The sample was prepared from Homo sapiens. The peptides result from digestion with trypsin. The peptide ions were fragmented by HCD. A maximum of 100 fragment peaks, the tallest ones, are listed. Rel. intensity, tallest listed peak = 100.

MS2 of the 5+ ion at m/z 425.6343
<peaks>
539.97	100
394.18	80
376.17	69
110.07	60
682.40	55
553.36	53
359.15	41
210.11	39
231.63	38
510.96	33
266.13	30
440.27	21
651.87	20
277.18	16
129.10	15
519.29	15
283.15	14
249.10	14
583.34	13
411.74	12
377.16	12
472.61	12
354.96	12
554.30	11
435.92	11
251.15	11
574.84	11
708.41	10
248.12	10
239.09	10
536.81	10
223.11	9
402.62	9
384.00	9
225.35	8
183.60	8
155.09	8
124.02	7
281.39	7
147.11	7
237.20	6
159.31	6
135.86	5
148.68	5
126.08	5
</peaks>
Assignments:
147.11 → y1
440.27 → y3
553.36 → y4
277.18 → y4²⁺
682.40 → y5
519.29 → y8²⁺
583.34 → y9²⁺
651.87 → y10²⁺
708.41 → y11²⁺
472.61 → y11³⁺
510.96 → y12³⁺
539.97 → y13³⁺
266.13 → b2
394.18 → b3
129.10 → y1-H2O
574.84 → y9-NH3²⁺
248.12 → b2-H2O
249.10 → b2-NH3
376.17 → b3-H2O
251.15 → int. LH
110.07 → imm. H
Top hit: HQQLSDLHKQNLEIHRK
P(correct): 99%
Competing matches: none found
Monoisotopic mass: 2123.1348 Da | Error: +0.1 ppm | Bond coverage: 12 of 16 | Protein match: RNA-binding protein 6 (RBM6, P78332) | Position in protein: 973-989 | Organism: Homo sapiens | Precursor neutral mass: 2123.135 Da